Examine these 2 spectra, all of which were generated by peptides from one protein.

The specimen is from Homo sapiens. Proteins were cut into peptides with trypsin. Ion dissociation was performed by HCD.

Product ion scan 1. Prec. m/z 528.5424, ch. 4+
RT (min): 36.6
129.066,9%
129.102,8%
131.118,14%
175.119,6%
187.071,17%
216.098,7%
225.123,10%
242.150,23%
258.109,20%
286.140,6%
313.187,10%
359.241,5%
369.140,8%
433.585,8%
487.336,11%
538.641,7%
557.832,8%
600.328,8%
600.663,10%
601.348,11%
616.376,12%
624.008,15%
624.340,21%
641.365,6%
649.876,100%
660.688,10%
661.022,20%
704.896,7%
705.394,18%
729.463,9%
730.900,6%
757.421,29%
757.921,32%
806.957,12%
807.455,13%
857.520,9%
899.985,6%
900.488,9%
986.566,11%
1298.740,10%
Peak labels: 649.876 is y11++; 757.921 is y13++ isotope; 757.421 is y13++; 242.150 is b2+; 624.340 is y17+++ isotope; 258.109 is int(EQ); 705.394 is y12-NH3++; 187.071 is int(GE); 624.008 is y17+++; 807.455 is y14++ isotope; 616.376 is y5+; 806.957 is y14++; 986.566 is y8+; 601.348 is y10++; 487.336 is y4+; 1298.740 is y11+; 600.663 is y16+++ isotope; 225.123 is b2-NH3+; 313.187 is b3+; 129.066 is int(AG); 857.520 is y7+; 900.488 is y16++ isotope; 729.463 is y6+; 433.585 is y11+++; 557.832 is y9++; 600.328 is y16+++; 704.896 is y12-H2O++; 216.098 is int(SQ); 899.985 is y16++; 175.119 is y1+; 641.365 is y11-NH3++; 286.140 is int(GEV); 359.241 is y3+
Top candidate: IQAGEVSQPSKEQLEKLAR, high, 99%

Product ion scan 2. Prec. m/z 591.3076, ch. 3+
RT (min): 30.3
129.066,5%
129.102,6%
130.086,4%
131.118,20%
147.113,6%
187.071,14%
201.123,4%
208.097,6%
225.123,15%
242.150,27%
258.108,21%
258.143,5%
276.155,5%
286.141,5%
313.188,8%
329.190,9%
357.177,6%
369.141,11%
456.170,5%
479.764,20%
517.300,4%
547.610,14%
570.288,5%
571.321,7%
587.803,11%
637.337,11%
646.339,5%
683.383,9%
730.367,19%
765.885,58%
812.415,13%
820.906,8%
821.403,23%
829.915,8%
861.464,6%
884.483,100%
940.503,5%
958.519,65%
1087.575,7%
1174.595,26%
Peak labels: 958.519 is y8+; 765.885 is y14++; 242.150 is b2+; 1174.595 is y10+; 821.403 is y15-NH3++; 258.108 is int(EQ); 479.764 is y8++; 730.367 is y13++; 225.123 is b2-NH3+; 187.071 is int(GE); 637.337 is y11++; 587.803 is y10++; 313.188 is b3+; 820.906 is y15-H2O++; 829.915 is y15++; 147.113 is y1+; 357.177 is int(AGEV); 129.102 is y1-H2O+; 861.464 is y7+; 646.339 is y5+; 129.066 is int(AG); 286.141 is int(GEV); 276.155 is y2+; 258.143 is y2-H2O+; 940.503 is y8-H2O+; 570.288 is int(PSKEQ); 517.300 is y4+; 130.086 is y1-NH3+
Top candidate: IQAGEVSQ[+0.9840]PSKEQLEK, high, 99%

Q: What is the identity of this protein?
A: Partner of Y14 and mago (PYM1, Q9BRP8).

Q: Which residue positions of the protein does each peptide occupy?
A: IQAGEVSQPSKEQLEK (171-186), IQAGEVSQPSKEQLEKLAR (171-189).

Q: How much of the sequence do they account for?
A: 19/204 residues (9%).